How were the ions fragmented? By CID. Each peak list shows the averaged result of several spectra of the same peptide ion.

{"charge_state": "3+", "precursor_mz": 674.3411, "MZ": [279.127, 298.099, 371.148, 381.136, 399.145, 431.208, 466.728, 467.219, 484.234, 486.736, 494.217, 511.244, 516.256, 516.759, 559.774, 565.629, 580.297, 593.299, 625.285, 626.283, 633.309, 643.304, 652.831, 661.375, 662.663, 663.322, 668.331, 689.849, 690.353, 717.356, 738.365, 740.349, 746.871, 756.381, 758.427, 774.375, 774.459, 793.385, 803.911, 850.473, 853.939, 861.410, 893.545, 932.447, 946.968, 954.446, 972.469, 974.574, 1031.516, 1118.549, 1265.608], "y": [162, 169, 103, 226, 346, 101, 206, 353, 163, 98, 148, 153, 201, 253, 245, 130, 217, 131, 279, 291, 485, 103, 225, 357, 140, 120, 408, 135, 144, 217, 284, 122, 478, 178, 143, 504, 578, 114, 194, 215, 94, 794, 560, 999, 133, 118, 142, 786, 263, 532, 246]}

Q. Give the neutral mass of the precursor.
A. It comes to 2020.001 Da, via (m/z − 1.00728) × 3.

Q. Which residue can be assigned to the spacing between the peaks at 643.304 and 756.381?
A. The observed gap, 113.077, agrees with the residue mass of leucine or isoleucine (L/I), 113.084.

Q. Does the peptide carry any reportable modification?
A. The answer is no.

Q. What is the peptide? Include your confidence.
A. QGETINIFSVASGHLYER (0.99)

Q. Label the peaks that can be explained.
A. y3 (467.219), y4 (580.297), y5 (717.356), y6 (774.375), y7 (861.410), y7^2 (431.208), y8 (932.447), y8^2 (466.728), y9 (1031.516), y9^2 (516.256), y10 (1118.549), y10^2 (559.774), y11 (1265.608), y11^2 (633.309), y12^2 (689.849), y13^2 (746.871), y15^2 (853.939), y17^2 (946.968), b6 (643.304), b7 (756.381), b3-17 (298.099), b4-17 (399.145), b5-18 (511.244), b6-18 (625.285), b7-18 (738.365), b9-18 (972.469), precursor-18^3 (668.331), y9^2+i (516.759), y12^2+i (690.353)